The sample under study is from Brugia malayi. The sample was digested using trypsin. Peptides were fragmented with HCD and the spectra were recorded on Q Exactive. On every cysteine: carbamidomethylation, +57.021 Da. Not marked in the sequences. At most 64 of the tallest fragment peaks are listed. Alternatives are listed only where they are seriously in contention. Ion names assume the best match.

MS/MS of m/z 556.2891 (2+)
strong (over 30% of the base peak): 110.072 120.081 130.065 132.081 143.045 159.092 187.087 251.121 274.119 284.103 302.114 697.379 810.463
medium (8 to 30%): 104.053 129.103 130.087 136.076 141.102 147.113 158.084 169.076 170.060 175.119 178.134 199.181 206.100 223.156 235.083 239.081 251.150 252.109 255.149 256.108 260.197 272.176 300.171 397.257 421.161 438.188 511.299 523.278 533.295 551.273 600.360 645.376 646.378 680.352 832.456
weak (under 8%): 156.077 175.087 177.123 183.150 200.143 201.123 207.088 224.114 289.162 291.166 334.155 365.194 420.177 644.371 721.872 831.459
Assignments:
* 147.113 = y1
* 260.197 = y2
* 397.257 = y3
* 511.299 = y4
* 697.379 = y5
* 810.463 = y6
* 302.114 = b2
* 129.103 = y1-H2O
* 130.087 = y1-NH3
* 680.352 = y5-NH3
* 284.103 = b2-H2O
* 274.119 = a2
* 365.194 = internal NHL
* 438.188 = internal WNH
* 551.273 = internal IWNH
* 110.072 = imm(H)
* 159.092 = imm(W)
Assignment: DWIWNHLK
ID confidence: confident, 99%
Calculated mass: 1110.5611 Da; Mass error: +2.3 ppm; Cleavages seen: 6 of 7; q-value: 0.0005; Protein's organism: Brugia malayi; Order not fixed by the main ion series: D1-W2